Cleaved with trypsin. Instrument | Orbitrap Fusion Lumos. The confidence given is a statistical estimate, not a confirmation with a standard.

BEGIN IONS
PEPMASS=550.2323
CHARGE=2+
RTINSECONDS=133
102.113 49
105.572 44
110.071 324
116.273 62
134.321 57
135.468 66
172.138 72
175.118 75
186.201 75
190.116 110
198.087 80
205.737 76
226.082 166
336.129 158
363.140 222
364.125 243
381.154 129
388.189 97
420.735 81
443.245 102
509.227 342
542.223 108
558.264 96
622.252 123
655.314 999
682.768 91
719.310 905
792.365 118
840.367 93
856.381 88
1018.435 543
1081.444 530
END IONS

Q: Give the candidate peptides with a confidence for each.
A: QDHPGQM[Oxidation]DR, 0.99

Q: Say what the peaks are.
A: 110.071: H immonium, 175.118: y(1), 226.082: b(2)-H2O, 363.140: b(3)-H2O, 364.125: b(3)-NH3, 381.154: b(3), 558.264: y(5)-CH4SO, 622.252: y(5), 655.314: y(6)-CH4SO, 719.310: y(6), 792.365: y(7)-CH4SO, 856.381: y(7)